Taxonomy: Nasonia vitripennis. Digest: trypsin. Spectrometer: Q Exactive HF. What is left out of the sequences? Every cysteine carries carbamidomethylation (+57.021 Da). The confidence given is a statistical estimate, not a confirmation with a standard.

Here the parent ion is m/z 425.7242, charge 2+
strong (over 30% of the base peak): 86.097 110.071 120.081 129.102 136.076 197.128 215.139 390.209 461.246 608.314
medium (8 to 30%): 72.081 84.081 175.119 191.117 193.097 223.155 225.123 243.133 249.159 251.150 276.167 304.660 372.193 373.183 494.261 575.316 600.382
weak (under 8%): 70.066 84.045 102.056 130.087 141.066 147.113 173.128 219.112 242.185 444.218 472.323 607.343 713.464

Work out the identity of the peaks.
y(1)	175.119
y(2)	276.167
y(5)	608.314
y(5)++	304.660
b(2)	243.133
y(3)-NH3	373.183
y(4)-NH3	444.218
b(2)-H2O	225.123
b(3)-H2O	372.193
a(1)	102.056
a(2)	215.139
internal FA-CO	191.117
internal FA	219.112
immonium E-H2O	84.045
immonium L/I	86.097
immonium F	120.081

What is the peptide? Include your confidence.
ELFANTR
Match probability: 0.99